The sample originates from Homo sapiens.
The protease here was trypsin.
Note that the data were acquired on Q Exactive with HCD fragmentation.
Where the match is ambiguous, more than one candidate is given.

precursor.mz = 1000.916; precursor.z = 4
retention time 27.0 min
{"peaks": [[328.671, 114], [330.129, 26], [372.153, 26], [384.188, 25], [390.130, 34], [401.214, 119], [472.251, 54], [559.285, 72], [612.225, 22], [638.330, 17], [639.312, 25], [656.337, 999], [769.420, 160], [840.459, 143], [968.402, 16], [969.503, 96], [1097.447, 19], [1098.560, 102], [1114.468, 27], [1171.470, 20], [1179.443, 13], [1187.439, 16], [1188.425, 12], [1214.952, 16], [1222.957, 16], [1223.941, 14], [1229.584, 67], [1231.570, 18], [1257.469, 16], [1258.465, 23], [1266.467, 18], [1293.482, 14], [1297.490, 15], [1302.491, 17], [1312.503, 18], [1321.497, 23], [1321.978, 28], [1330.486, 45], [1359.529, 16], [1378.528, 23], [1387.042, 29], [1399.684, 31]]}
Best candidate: [Gln->pyro-Glu]-QENQEAEREGGM[Oxidation]SC[Carbamidomethyl]SC[Carbamidomethyl]SSGSGEASAGLM[Oxidation]EEALPSAPER [high]
Formula: C154H246N48O69S4
Monoisotopic mass: 3999.6099 Da
Cleavages seen: 13 of 37
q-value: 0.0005
Protein match: Prolyl hydroxylase EGLN2 (EGLN2, Q96KS0)
Order taken from the database: Q1-E5, A6-R8, G10-A25, M28-E29, P36-R38
Marked peaks: 328.671 = y6^2+, 330.129 = int. EAE, 372.153 = int. ENQ, 384.188 = y3-NH3, 401.214 = y3, 472.251 = y4, 559.285 = y5, 612.225 = b5, 638.330 = y6-H2O, 639.312 = y6-NH3, 656.337 = y6, 769.420 = y7, 840.459 = y8, 968.402 = b8, 969.503 = y9, 1097.447 = b9, 1293.482 = b25^2+, 1321.978 = b26^2+, 1378.528 = b27^2+, 1387.042 = y27-NH3^2+